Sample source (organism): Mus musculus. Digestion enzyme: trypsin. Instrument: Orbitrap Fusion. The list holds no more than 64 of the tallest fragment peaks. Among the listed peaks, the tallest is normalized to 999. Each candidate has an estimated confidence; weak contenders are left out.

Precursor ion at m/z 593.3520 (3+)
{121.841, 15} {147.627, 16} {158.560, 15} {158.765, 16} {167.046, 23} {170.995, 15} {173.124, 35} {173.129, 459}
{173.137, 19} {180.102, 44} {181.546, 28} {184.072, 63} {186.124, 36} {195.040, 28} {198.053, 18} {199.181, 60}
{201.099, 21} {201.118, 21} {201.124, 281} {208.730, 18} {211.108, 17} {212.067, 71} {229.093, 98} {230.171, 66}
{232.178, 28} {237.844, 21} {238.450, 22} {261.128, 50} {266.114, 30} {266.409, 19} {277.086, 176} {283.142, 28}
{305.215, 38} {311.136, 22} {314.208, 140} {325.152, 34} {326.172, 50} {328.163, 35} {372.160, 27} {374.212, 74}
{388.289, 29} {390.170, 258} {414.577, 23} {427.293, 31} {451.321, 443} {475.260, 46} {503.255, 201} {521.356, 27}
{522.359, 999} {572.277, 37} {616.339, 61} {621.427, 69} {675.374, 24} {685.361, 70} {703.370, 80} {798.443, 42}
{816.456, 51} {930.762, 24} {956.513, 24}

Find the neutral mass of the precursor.
Subtract 1.00728 from the m/z and multiply the result by 3: 1777.034 Da.

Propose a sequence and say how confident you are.
TVLIM[+15.9949]ELINNVAK[+304.2071]
Chance of being right: 99%

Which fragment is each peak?
- 173.13: a2
- 201.10: internal NN-CO
- 201.12: b2
- 229.09: internal NN
- 261.13: internal IM[+15.9949]
- 277.09: internal M[+15.9949]E
- 305.22: whole tag
- 314.21: b3
- 328.16: internal NNV
- 372.16: internal IM[+15.9949]E-H2O
- 374.21: internal LIM[+15.9949]
- 390.17: internal IM[+15.9949]E
- 427.29: b4
- 451.32: y1
- 503.26: internal LIM[+15.9949]E
- 522.36: y2
- 621.43: y3
- 675.37: a6
- 685.36: b6-H2O
- 703.37: b6
- 798.44: b7-H2O
- 816.46: b7

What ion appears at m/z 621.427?
The peak at m/z 621.427 is the ion y3, which here means the last 3 residues (VAK), charge 1+.

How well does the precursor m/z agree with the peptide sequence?
We calculate m/z 593.3521, so the error is -0.1 ppm.

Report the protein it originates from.
ATP synthase F(1) complex catalytic subunit beta, mitochondrial (Atp5f1b, P56480), residues 213 to 225.